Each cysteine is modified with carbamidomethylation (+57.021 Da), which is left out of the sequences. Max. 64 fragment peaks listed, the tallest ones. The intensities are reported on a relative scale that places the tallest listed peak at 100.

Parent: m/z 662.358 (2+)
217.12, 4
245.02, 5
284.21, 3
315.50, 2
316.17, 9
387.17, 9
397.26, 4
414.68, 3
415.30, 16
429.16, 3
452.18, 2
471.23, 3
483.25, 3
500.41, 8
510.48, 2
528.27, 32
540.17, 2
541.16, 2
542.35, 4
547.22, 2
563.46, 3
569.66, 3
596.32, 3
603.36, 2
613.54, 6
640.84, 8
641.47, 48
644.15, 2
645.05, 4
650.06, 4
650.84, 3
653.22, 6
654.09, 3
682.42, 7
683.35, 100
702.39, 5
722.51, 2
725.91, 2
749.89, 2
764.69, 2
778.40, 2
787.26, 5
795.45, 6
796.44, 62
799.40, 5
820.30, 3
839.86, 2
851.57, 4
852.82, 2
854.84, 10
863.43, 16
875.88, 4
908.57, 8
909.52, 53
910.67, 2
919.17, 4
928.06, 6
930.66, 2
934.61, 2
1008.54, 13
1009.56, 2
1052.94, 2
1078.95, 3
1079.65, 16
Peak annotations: 471.23 y5; 683.35 y7 +PD; 796.44 y8 +I; 909.52 y9 +L; 1008.54 y10 +V; 1079.65 y11 +A; 316.17 b3 +MIA; 415.30 b4 +V; 528.27 b5 +L; 641.47 b6 +I; 778.40 y8-H2O; 397.26 b4-H2O; 510.48 b5-H2O; 217.12 a2; 387.17 a4; 500.41 a5; 910.67 y9 iso1; 1009.56 y10 iso1
Top candidate: MIAVLIPDDGSGK[Label:13C(6)15N(2)], probability 99%
Elemental formula: C51[13C]6H98N12[15N]2O19S
Calculated monoisotopic mass: 1322.6995 Da
Matched intensity: 68%
Bonds covered: 6 of 12
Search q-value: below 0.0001

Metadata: Species: Staphylococcus aureus subsp. aureus str. Newman. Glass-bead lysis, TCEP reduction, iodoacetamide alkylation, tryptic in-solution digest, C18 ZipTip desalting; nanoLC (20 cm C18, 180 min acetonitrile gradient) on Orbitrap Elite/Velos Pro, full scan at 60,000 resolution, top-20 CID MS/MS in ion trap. Protease: trypsin. The fragmentation method was CID. Fragments were measured at unit resolution, so match them within 0.5 m/z.